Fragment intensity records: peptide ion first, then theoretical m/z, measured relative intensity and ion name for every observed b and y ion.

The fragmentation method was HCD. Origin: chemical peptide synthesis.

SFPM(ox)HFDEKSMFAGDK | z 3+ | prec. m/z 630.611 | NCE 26
(828.3633,100) (y(14) 2+)
(235.1077,23) (b(2))
(755.3392,13) (y(7))
(506.7420,12) (y(9) 2+)
(706.3192,9) (y(12) 2+)
(779.8369,5) (y(13) 2+)
(878.3502,4) (b(7))
(147.1128,3) (y(1))
(537.2667,3) (y(5))
(637.7897,3) (y(11) 2+)
(668.3073,3) (y(6))
(1012.4768,1) (y(9))

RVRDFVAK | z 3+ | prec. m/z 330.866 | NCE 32
(264.1561,100) (b(4) 2+)
(337.6903,26) (b(5) 2+)
(387.2245,11) (b(6) 2+)
(147.1128,7) (y(1))
(206.6426,4) (b(3) 2+)
(218.1499,4) (y(2))
(674.3733,3) (b(5))
(256.1768,2) (b(2))
(422.7430,2) (b(7) 2+)
(773.4417,2) (b(6))

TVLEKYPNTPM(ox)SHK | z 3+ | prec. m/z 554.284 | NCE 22
(730.8638,100) (y(12) 2+)
(201.1234,23) (b(2))
(674.3217,11) (y(11) 2+)
(609.8004,5) (y(10) 2+)
(615.2919,5) (y(5))
(927.4353,4) (y(8))
(545.7529,3) (y(9) 2+)
(308.1496,2) (y(5) 2+)
(314.2074,2) (b(3))
(780.3979,2) (y(13) 2+)
(1090.4987,1) (y(9))

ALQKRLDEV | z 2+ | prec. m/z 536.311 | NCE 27
(887.4945,100) (y(7))
(413.2507,86) (b(7) 2+)
(477.7720,82) (b(8) 2+)
(444.2509,78) (y(7) 2+)
(759.4359,71) (y(6))
(500.7929,43) (y(8) 2+)
(185.1284,42) (b(2))
(825.4941,39) (b(7))
(631.3409,34) (y(5))
(247.1288,15) (y(2))
(313.1870,14) (b(3))
(710.4672,13) (b(6))
(118.0863,9) (y(1))
(597.3831,7) (b(5))
(954.5367,7) (b(8))

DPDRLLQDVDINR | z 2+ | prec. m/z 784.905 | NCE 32
(727.3915,100) (y(12) 2+)
(402.2459,11) (y(3))
(621.3517,10) (y(10) 2+)
(616.3413,8) (y(5))
(1052.5371,6) (b(9))
(838.4418,5) (b(7))
(1167.5641,4) (b(10))
(175.1190,3) (y(1))
(953.4687,3) (b(8))
(731.3682,2) (y(6))
(972.5109,2) (y(8))
(1085.5950,2) (y(9))
(678.8651,1) (y(11) 2+)
(859.4268,1) (y(7))